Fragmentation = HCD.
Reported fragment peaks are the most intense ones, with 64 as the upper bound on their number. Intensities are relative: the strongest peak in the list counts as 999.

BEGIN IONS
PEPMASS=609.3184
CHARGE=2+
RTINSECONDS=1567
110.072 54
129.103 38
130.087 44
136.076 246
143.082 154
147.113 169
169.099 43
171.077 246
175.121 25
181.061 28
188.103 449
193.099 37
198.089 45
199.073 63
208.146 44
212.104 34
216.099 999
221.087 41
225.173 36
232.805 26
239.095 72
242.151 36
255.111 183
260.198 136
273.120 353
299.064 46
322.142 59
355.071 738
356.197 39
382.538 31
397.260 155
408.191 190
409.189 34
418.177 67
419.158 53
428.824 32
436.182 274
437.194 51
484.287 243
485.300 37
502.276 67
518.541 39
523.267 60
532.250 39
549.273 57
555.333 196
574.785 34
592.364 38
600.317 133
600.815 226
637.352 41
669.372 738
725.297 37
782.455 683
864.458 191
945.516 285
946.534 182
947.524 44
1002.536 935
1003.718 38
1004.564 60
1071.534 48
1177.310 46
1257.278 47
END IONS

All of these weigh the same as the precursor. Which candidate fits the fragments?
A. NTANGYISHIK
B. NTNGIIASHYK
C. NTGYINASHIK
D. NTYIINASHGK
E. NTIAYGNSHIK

Option C: NTGYINASHIK. Ion matches (b and y): 7 for A, 4 for B, 14 for C, 4 for D and 7 for E.

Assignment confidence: high, 99%
Assignments: [(147.11, "y1"), (260.20, "y2"), (397.26, "y3"), (484.29, "y4"), (555.33, "y5"), (669.37, "y6"), (782.46, "y7"), (945.52, "y8"), (1002.54, "y9"), (216.10, "b2"), (273.12, "b3"), (436.18, "b4"), (549.27, "b5"), (1071.53, "b10"), (129.10, "y1-18"), (130.09, "y1-17"), (198.09, "b2-18"), (199.07, "b2-17"), (255.11, "b3-18"), (418.18, "b4-18"), (419.16, "b4-17"), (532.25, "b5-17"), (188.10, "a2"), (408.19, "a4"), (600.32, "precursor-18(2+)"), (600.82, "precursor-17(2+)"), (322.14, "int(TGY)"), (110.07, "imm. H"), (136.08, "imm. Y")]